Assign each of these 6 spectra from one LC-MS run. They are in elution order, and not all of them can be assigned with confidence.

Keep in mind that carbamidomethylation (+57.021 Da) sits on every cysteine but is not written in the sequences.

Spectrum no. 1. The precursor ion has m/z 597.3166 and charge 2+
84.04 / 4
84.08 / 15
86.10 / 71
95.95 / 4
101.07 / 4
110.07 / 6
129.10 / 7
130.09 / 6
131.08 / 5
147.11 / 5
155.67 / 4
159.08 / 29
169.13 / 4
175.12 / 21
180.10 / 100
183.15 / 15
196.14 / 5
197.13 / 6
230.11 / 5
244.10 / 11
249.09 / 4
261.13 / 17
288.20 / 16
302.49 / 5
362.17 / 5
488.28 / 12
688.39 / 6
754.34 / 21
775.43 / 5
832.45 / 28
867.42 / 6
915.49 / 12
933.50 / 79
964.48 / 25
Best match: IM[Oxidation]TGSTVAELR
Match confidence: 99%
PTMs: oxidation on M2; Error: +5.4 ppm; Bonds covered: 7 of 10
Peak labels:
y1	175.12
y2	288.20
y4	488.28
y6	688.39
y7	775.43
y8	832.45
y9	933.50
b2	261.13
b3	362.17
y9-H2O	915.49
b2-CH4SO	197.13
internal TG-CO	131.08
internal TG	159.08
internal M[Oxidation]T	249.09
immonium E-H2O	84.04
immonium L/I	86.10

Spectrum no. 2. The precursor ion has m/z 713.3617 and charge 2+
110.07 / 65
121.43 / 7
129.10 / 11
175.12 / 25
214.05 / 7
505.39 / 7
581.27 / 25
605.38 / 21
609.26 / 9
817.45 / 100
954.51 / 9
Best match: IDNEHPDFIAVR
Match confidence: 90%
PTMs: none; Error: +2.8 ppm; Bonds covered: 4 of 11
Peak labels:
y1	175.12
y5	605.38
y7	817.45
y8	954.51
b5	609.26
a5	581.27
immonium H	110.07

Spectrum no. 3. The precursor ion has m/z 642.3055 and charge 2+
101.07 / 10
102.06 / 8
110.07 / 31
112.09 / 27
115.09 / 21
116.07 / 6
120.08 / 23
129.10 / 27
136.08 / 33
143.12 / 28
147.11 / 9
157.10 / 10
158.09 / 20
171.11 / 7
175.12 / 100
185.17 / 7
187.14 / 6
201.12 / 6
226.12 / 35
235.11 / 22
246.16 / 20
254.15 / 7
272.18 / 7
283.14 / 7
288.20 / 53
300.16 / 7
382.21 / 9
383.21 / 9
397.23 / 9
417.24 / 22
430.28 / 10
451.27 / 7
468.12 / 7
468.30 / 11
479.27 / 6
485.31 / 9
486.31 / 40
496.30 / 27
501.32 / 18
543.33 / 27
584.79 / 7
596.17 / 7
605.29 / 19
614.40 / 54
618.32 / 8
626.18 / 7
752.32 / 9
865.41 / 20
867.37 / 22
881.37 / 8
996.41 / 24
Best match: DFRFGEDELR
Match confidence: 99%
PTMs: none; Error: +1.7 ppm; Bonds covered: 5 of 9
Peak labels:
y1	175.12
y2	288.20
y3	417.24
y7	865.41
y9²⁺	584.79
b7	867.37
b8	996.41
y1-NH3	158.09
b5-H2O	605.29
a2	235.11
immonium E	102.06
immonium R-NH3	112.09
immonium F	120.08

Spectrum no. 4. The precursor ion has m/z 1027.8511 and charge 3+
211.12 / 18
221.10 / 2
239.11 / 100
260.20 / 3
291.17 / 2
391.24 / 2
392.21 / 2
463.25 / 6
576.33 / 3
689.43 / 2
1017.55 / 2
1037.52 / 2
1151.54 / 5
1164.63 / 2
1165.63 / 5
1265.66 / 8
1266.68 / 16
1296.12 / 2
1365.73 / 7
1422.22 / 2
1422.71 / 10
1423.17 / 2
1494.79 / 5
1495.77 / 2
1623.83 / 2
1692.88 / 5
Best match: HTPGVTGFVGNAHNPTPLRFEEAFNMLK
Match confidence: 60%
Peak labels:
y2	260.20
y3	391.24
y12	1494.79
y14	1692.88
y26²⁺	1422.22
b2	239.11
b2-H2O	221.10
a2	211.12
Apparently also in the isolation window: ADGSTEEVTFDNVIIATGSK (2+, m/z 1027.50): y3 291.17, y4 392.21, y5 463.25, y10 1017.55, y11 1164.63

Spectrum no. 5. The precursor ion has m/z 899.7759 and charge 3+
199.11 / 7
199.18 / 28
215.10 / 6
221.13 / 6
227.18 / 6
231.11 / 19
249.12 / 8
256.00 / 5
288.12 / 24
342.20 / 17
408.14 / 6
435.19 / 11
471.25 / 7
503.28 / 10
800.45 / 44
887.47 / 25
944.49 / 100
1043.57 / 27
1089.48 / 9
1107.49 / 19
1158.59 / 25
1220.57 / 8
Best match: LLDEYATDDAIFTADVGSPTVWAAR
Match confidence: 90%
PTMs: none; Error: +3.3 ppm; Bonds covered: 11 of 24
Peak labels:
y4	503.28
y7	800.45
y8	887.47
y9	944.49
y10	1043.57
y11	1158.59
b2	227.18
b3	342.20
b4	471.25
b10	1107.49
b11	1220.57
b10-H2O	1089.48
a2	199.18
internal PT	199.11
internal DV	215.10
internal FT-CO	221.13
internal FT-H2O	231.11
internal FT	249.12
internal ATD	288.12
internal DEY	408.14
internal FTAD	435.19

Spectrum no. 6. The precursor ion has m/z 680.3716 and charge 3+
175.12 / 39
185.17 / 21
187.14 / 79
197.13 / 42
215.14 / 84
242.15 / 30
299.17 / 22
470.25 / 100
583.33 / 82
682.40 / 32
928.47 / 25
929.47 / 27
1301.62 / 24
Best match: LTLQGLLEGSVDMVIGTHR
Match confidence: 90%
PTMs: none; Error: +2.4 ppm; Bonds covered: 6 of 18
Peak labels:
y1	175.12
y4	470.25
y5	583.33
y6	682.40
y8	928.47
b2	215.14
b2-H2O	197.13
a2	187.14
internal LQ	242.15
internal LQG	299.17
y8 M+1	929.47

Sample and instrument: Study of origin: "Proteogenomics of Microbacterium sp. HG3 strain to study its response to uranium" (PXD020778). Species sampled: Microbacterium sp. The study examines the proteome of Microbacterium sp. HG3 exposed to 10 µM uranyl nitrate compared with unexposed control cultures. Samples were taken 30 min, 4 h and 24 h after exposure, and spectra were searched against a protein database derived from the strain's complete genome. Recorded for this sample: strain: HG3. The enzyme used for digestion was trypsin. For these measurements the instrument was Q Exactive HF.